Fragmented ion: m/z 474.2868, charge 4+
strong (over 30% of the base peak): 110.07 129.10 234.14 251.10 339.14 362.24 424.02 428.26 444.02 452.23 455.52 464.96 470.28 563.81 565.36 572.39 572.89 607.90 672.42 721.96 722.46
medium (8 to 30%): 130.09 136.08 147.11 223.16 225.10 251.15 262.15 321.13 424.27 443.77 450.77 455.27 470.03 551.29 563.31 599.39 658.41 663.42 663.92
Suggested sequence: NSHIVEASIRAKLIKSK
Est. probability: 90%
Lower-ranked matches: -
Mods: none; Formula: C83H148N26O24; Theoretical neutral mass: 1893.1160 Da; Precursor error: +1.1 ppm; Backbone bonds with an ion: 8 of 16; Protein match: G protein-activated inward rectifier potassium channel 2 (KCNJ6, P48051); Location: 229-245; Measured neutral mass: 1893.118 Da
Identified fragments: 110.07 immonium H, 129.10 y1-H2O, 130.09 y1-NH3, 147.11 y1, 223.16 int. HI-CO, 225.10 int. SH, 234.14 y2, 251.15 int. HI, 321.13 b3-H2O, 339.14 b3, 362.24 y3, 424.02 y15 4+, 424.27 y15 4+ M+1, 428.26 int. ASIR, 452.23 b4, 470.03 prec-NH3 4+, 470.28 prec-NH3 4+ M+1, 551.29 b5, 599.39 y11-NH3 2+, 607.90 y11 2+, 663.42 y12-H2O 2+, 663.92 y12-H2O 2+ M+1, 672.42 y12 2+, 721.96 y13 2+, 722.46 y13 2+ M+1

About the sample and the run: Organism: Homo sapiens. Protease: trypsin. The method of fragmentation was HCD.